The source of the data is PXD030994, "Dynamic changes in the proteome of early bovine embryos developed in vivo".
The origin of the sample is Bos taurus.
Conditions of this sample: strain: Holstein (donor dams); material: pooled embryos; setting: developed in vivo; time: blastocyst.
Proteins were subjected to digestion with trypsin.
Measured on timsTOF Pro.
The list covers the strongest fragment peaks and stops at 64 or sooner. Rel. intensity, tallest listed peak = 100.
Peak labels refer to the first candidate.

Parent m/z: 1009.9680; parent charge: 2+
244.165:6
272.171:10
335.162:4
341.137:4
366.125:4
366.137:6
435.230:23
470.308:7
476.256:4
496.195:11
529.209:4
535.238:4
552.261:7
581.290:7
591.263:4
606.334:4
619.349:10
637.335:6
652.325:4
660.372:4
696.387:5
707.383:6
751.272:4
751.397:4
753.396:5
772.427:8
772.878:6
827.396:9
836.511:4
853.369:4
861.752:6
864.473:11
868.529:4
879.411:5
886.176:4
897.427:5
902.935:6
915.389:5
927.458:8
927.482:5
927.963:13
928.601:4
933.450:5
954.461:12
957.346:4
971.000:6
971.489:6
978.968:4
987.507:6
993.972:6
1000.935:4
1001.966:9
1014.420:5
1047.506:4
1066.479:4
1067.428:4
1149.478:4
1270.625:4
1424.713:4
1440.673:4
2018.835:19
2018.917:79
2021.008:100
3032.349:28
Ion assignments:
y2 +PR 272.171
y3 +Y 435.230
y5 +AL 619.349
y8 +TM[Oxidation]S 954.461
y14++ 827.396
b3 +YSD 366.125
b10-NH3 1149.478
parent 2018.917
Suggested sequence: YSDLTEDLQTM[Oxidation]SALYPR, good
Mods: oxidation on M11 | Intensity explained: 26% | Cleavages seen: 5 of 16 | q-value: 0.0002 | Measured neutral mass: 2017.921 Da | Order taken from the database: Y1-D3, L4-Q9, T10-S12, A13-L14, P16-R17